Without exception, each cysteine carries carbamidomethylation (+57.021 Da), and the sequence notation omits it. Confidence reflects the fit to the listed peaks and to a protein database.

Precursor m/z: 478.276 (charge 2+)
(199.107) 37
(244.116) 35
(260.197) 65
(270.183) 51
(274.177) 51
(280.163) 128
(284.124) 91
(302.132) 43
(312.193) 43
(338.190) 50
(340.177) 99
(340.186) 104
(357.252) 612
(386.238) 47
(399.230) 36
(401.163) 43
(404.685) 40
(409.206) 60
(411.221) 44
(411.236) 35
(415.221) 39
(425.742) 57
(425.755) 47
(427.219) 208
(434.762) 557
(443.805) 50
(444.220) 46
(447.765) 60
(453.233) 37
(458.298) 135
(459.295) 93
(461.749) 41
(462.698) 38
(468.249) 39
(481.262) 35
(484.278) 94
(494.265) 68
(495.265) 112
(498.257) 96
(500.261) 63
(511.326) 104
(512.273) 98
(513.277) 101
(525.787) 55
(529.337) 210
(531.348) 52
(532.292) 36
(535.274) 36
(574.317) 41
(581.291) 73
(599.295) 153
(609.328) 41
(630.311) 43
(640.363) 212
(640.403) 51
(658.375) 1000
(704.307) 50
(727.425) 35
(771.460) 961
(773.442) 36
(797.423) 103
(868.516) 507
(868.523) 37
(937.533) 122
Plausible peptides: {"SPIEATPLK": 0.99}
Modifications: none
Molecular formula: C43H74N10O14
Share of listed intensity explained: 72%
Backbone bonds with an ion: 7 of 8
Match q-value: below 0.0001
Organism: Caulobacter vibrioides
Order taken from the database: L8-K9
Annotated peaks: y2 at 260.197; y3 at 357.252; y4 at 458.298; y5 at 529.337; y6 at 658.375; y7 at 771.460; y7²⁺ at 386.238; y8 at 868.516; y8²⁺ at 434.762; b4 at 427.219; b5 at 498.257; b6 at 599.295; y5-H2O at 511.326; y6-H2O at 640.363; y8-H2O²⁺ at 425.755; b3-H2O at 280.163; b4-H2O at 409.206; b6-H2O at 581.291; a3 at 270.183; internal TP at 199.107; internal TPL at 312.193; internal PIE at 340.186; internal PIEA at 411.221; internal IEAT at 415.221; internal PIEAT at 512.273; internal PIEATP at 609.328

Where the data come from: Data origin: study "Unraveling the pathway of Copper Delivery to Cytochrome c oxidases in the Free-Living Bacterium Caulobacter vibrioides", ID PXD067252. The sample material stems from Caulobacter vibrioides NA1000. Conditions of this sample: strain: NA1000; material: whole cells. The proteins underwent trypsin digestion. The instrument in this experiment was timsTOF Pro.